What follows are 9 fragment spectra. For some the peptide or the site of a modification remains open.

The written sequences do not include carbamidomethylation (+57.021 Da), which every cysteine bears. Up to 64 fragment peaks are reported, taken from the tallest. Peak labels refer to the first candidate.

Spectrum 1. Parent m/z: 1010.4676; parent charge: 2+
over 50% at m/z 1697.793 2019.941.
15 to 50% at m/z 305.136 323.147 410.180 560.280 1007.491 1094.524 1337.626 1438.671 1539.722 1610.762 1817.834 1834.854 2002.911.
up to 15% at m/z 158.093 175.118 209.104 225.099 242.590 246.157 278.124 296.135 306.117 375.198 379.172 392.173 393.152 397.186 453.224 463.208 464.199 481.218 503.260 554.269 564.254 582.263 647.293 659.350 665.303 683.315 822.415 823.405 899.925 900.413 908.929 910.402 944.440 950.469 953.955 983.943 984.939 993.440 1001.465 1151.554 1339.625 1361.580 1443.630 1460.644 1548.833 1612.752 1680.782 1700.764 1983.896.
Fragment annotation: none made
Likeliest peptide: no reliable match
Measured neutral mass: 2018.921 Da

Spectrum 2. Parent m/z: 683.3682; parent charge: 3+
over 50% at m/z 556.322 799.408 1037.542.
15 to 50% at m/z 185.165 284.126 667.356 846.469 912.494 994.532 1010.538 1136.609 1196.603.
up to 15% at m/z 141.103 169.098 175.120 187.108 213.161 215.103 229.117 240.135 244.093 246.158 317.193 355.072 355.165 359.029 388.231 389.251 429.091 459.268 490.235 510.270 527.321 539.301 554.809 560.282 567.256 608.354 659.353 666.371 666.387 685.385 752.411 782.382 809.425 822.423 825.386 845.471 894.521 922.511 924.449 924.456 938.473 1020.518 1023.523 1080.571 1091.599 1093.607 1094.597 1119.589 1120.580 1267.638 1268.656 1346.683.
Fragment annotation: y6+ at 556.32 | y8+ at 799.41 | b10+ at 1037.54 | b11+ at 1136.61 | y9+ at 912.49 | y7-NH3+ at 667.36 | a2+ at 185.17 | y10-NH3+ at 994.53 | b10-NH3+ at 1020.52 | y8-NH3+ at 782.38 | y5+ at 459.27 | y1+ at 175.12 | b9+ at 922.51 | b2+ at 213.16 | int PA at 169.10 | int PA-CO at 141.10 | y4+ at 388.23 | int DV-CO at 187.11 | b8+ at 809.43 | int DQ at 244.09 | y2+ at 246.16 | b11-NH3+ at 1119.59 | b16-NH3++ at 822.42 | b5+ at 608.35 | a9+ at 894.52 | int ID at 229.12 | y3+ at 317.19 | y6-NH3+ at 539.30 | int PAA at 240.14 | b7+ at 752.41 | b10-H2O++ at 510.27 | int DV at 215.10
Likeliest peptide: VISK(carb)HGSGIDVIDQPAAAAR - 90%
Chemical formula: C87H146N28O29 | Calculated mass: 2047.0811 Da | Bond coverage: 14 of 19 | Measured neutral mass: 2047.083 Da | Order taken from the database: V1-I2, S3-H5, G6-S7, D13-Q14

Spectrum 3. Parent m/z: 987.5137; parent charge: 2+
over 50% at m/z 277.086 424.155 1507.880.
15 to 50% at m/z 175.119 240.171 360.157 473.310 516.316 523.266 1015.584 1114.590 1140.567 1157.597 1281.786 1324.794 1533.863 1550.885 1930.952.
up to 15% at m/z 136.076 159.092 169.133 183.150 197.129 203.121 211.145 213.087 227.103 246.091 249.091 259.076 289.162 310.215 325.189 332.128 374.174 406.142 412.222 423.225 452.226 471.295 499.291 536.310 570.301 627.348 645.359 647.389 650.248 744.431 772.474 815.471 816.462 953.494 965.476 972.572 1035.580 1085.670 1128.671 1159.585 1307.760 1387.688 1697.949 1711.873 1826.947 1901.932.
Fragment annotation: b3+ at 424.16 | b2+ at 277.09 | y4+ at 516.32 | y12+ at 1324.79 | y14+ at 1550.89 | b3-CH4SO+ at 360.16 | y14-NH3+ at 1533.86 | y9+ at 1015.58 | int PE at 227.10 | y5+ at 645.36 | int PV at 197.13 | y7+ at 815.47 | y10+ at 1128.67 | b2-H2O+ at 259.08 | y12-NH3+ at 1307.76 | y6+ at 744.43 | int PEPV at 423.23 | b5+ at 650.25 | int EFP at 374.17 | y15+ at 1697.95 | int PEPVI at 536.31 | a2+ at 249.09 | int PVI at 310.22 | b3-H2O+ at 406.14 | y5-H2O+ at 627.35 | int PV-CO at 169.13 | b2-CH4SO+ at 213.09 | y4-NH3+ at 499.29 | b10+ at 1159.59
Likeliest peptide: M(ox)EFPEPVISIAVEPK(carb)TK - 85%; none of these - 15%
Chemical formula: C89H144N20O28S | Calculated mass: 1973.0180 Da | Bond coverage: 9 of 16 | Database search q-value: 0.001 | Measured neutral mass: 1973.013 Da | Order taken from the database: M1-E2, P4-E5, P6-V7, S9-I10, P14-K17

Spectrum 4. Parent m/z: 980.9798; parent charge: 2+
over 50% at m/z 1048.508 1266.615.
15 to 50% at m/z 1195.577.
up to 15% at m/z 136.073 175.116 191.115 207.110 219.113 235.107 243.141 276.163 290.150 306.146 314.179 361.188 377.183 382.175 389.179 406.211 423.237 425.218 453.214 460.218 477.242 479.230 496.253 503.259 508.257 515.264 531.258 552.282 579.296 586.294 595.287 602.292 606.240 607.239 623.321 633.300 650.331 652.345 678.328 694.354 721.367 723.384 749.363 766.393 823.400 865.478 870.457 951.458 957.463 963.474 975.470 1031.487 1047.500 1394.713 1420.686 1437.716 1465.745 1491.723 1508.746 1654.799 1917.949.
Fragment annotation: y9+ at 1048.51 | y11+ at 1266.62 | y10+ at 1195.58 | b3+ at 290.15 | b2+ at 219.11 | y6+ at 694.35 | y12-NH3+ at 1420.69 | y12+ at 1437.72 | y13-NH3+ at 1491.72 | b7-NH3+ at 749.36 | b6-NH3+ at 678.33 | y13+ at 1508.75 | y1+ at 175.12 | a4+ at 425.22 | b4+ at 453.21 | int AAYA at 377.18 | y5+ at 623.32 | imm Y at 136.07 | y8+ at 951.46 | y3+ at 423.24 | int AAY at 306.15 | y3-NH3+ at 406.21 | int AY at 235.11 | y7+ at 823.40 | y9-NH3+ at 1031.49 | y4+ at 552.28 | y14-NH3+ at 1654.80 | b7+ at 766.39 | y2+ at 276.16
Likeliest peptide: FAAYAK(carb)AFPQEAAEFTR - 90%
Chemical formula: C91H129N23O26 | Calculated mass: 1959.9479 Da | Bond coverage: 15 of 16 | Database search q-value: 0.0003 | Measured neutral mass: 1959.945 Da | Order taken from the database: F1-A2

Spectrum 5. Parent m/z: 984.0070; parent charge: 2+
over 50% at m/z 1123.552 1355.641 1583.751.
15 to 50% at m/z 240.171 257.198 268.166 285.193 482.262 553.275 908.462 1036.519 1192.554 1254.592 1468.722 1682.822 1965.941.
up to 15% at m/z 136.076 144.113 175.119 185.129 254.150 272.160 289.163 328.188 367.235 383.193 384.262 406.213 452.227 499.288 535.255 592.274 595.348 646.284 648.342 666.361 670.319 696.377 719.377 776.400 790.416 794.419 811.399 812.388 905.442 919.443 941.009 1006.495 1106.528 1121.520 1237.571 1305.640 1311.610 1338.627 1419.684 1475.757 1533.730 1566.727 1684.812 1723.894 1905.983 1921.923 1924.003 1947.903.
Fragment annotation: y11+ at 1355.64 | y13+ at 1583.75 | y9+ at 1123.55 | y10+ at 1254.59 | y14+ at 1682.82 | y12+ at 1468.72 | y4+ at 553.28 | b2-NH3+ at 268.17 | b4-NH3+ at 482.26 | b2+ at 285.19 | y7+ at 908.46 | y8+ at 1036.52 | a2+ at 257.20 | y3+ at 452.23 | b3-NH3+ at 367.24 | b4+ at 499.29 | y5+ at 666.36 | b3+ at 384.26 | a1+ at 144.11 | y2+ at 289.16 | y1+ at 175.12 | y5-H2O+ at 648.34 | y9-NH3+ at 1106.53 | y13-NH3+ at 1566.73 | y6+ at 794.42 | int LVD at 328.19 | imm Y at 136.08 | y6-H2O+ at 776.40 | y10-NH3+ at 1237.57 | b5-NH3+ at 595.35
Likeliest peptide: K(carb)LVDITMSQNQLTYNR - 80%; (carb)-KLVDITMSQNQLTYNR - 5%; (carb)-KLVDITMSQNQITYNR - 5%
Measured neutral mass: 1965.999 Da

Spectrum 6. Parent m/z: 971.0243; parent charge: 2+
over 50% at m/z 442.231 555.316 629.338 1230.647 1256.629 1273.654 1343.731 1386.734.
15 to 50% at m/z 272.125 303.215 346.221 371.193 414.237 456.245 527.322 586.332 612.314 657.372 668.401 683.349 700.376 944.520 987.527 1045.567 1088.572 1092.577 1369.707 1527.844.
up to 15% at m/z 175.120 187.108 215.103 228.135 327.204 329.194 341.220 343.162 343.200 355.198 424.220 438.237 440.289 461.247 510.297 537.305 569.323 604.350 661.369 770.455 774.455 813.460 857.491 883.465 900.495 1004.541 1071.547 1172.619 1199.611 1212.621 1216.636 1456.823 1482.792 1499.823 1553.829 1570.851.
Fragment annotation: b5+ at 442.23 | y12+ at 1273.65 | y5+ at 629.34 | b6+ at 555.32 | y13+ at 1386.73 | y12-NH3+ at 1256.63 | y2+ at 346.22 | y6+ at 700.38 | b3+ at 272.13 | b4+ at 371.19 | y13-NH3+ at 1369.71 | y5-NH3+ at 612.31 | y10+ at 1088.57 | y9+ at 987.53 | b7+ at 668.40 | y6-NH3+ at 683.35 | a6+ at 527.32 | a5+ at 414.24 | y11-NH3+ at 1199.61 | a4+ at 343.20 | y1+ at 175.12 | y10-NH3+ at 1071.55 | int GVA at 228.14 | y11+ at 1216.64 | y2-NH3+ at 329.19 | int GVAI at 341.22 | y15+ at 1570.85 | y8+ at 900.50 | a2+ at 187.11 | b2+ at 215.10 | y7+ at 813.46 | y14-NH3+ at 1482.79 | y14+ at 1499.82 | b5-H2O+ at 424.22 | int VGVA at 327.20 | y8-NH3+ at 883.47 | b6-H2O+ at 537.31 | y3+ at 461.25 | y15-NH3+ at 1553.83
Likeliest peptide: DVGVAIIGQTSSLAPADK(carb)R - 90%
Chemical formula: C82H141N25O29 | Calculated mass: 1940.0327 Da | Bond coverage: 16 of 18 | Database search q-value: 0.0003 | Measured neutral mass: 1940.034 Da | Order taken from the database: D1-V2, P15-A16

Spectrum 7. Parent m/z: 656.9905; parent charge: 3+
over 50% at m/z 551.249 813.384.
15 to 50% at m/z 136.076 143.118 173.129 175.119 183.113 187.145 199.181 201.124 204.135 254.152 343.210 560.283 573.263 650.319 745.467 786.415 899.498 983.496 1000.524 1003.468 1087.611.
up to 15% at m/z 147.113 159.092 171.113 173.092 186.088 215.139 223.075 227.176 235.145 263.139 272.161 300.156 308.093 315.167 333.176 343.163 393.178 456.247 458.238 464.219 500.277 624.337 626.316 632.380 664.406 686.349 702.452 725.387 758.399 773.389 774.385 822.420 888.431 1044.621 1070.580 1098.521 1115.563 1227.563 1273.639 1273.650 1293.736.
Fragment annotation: none made
Likeliest peptide: not identified
Measured neutral mass: 1967.950 Da

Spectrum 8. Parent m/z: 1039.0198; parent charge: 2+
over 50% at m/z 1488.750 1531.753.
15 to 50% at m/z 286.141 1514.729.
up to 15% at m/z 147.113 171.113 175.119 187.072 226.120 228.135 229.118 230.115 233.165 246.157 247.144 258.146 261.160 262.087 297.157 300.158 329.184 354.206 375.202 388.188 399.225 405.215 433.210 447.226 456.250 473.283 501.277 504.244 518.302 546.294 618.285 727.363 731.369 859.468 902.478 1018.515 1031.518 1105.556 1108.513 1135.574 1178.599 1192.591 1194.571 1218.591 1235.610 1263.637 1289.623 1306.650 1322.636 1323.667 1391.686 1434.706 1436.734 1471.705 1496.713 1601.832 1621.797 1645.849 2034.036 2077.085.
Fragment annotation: y13+ at 1531.75 | y13-NH3+ at 1514.73 | b3+ at 286.14 | b4+ at 433.21 | y11+ at 1306.65 | y10+ at 1235.61 | a5+ at 518.30 | b2+ at 187.07 | a4+ at 405.22 | int PQ at 226.12 | y5+ at 618.29 | b5+ at 546.29 | y10-NH3+ at 1218.59 | int PQA at 297.16 | y6+ at 731.37 | y12+ at 1434.71 | y8+ at 1031.52 | y1+ at 175.12 | int FL at 261.16 | int FL-CO at 233.17 | y11-NH3+ at 1289.62 | int VF at 247.14 | y7+ at 902.48 | int IN at 228.14 | y2+ at 246.16 | a3+ at 258.15 | y3+ at 375.20 | int EV at 229.12 | y4+ at 504.24 | y9+ at 1178.60
Likeliest peptide: GEVFLPQAGFEK(carb)INEEAR - 85%; none of these - 15%
Chemical formula: C92H141N25O30 | Calculated mass: 2076.0276 Da | Bond coverage: 16 of 17 | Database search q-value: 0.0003 | Measured neutral mass: 2076.025 Da | Order taken from the database: G1-E2

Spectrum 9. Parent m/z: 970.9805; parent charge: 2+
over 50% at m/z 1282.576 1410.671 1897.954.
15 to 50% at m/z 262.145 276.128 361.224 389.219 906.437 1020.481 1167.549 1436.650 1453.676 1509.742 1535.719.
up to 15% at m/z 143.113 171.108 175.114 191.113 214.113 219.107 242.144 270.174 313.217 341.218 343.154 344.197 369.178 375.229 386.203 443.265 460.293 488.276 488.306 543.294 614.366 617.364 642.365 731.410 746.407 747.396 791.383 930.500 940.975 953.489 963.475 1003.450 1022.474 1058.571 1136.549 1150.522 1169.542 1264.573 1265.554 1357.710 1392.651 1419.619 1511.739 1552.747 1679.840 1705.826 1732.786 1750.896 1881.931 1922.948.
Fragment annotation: y10+ at 1282.58 | y11-NH3+ at 1436.65 | y9+ at 1167.55 | y8+ at 1020.48 | a4+ at 361.22 | y11+ at 1453.68 | y12-NH3+ at 1535.72 | b4+ at 389.22 | y7+ at 906.44 | y12+ at 1552.75 | int AGLV at 341.22 | y5+ at 617.36 | y6+ at 746.41 | y10-NH3+ at 1265.55 | y8-NH3+ at 1003.45 | b6-NH3+ at 642.37 | y14-NH3+ at 1705.83 | int VK(carb)D at 386.20 | y10-H2O+ at 1264.57 | y9-NH3+ at 1150.52
Likeliest peptide: FAGLVK(carb)DFNCEEIISR - 90%
Chemical formula: C85H133N23O27S | Calculated mass: 1939.9462 Da | Bond coverage: 8 of 15 | Measured neutral mass: 1939.946 Da | Order taken from the database: F1-L4, E12-R16

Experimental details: The biological source of the sample is Enterobacter cloacae. Digestion was done with trypsin. MS instrument: Q Exactive Plus. The software merged each recognised isotope cluster into one peak at charge 1.